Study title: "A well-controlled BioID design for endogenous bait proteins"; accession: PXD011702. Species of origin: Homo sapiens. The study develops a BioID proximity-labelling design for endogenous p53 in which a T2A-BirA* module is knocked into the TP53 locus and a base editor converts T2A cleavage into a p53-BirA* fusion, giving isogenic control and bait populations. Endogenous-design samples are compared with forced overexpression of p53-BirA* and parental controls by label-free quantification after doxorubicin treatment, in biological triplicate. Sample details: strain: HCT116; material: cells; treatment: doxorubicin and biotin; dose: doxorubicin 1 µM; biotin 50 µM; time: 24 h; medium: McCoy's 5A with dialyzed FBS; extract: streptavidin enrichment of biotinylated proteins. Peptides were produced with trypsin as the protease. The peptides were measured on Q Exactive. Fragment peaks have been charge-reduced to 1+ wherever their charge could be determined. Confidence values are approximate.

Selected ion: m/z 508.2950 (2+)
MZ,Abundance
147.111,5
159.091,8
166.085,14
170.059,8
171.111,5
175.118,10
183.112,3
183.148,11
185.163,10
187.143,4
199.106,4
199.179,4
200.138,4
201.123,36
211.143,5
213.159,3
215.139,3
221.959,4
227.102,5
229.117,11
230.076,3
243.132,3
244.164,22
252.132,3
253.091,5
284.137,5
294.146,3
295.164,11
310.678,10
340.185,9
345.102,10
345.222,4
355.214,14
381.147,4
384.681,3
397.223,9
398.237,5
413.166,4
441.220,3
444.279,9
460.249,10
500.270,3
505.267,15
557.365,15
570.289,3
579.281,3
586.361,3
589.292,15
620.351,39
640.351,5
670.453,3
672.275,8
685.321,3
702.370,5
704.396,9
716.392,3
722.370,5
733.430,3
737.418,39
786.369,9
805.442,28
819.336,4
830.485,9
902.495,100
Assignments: y1 166.085, y4 505.267, y6 704.396, y7 805.442, y8 902.495, b2 211.143, b7 737.418, a2 183.148, internal PEL 340.185, internal PTAK 398.237
Best match: IPTAKPELF
Probability: 99%
Formula: C49H78N10O13
Precursor mass error: +0.5 ppm
From protein: RNA-binding protein 25 (RBM25, P49756)
Organism: Homo sapiens
Precursor neutral mass: 1014.575 Da
Peptide ends: one end was not made by the enzyme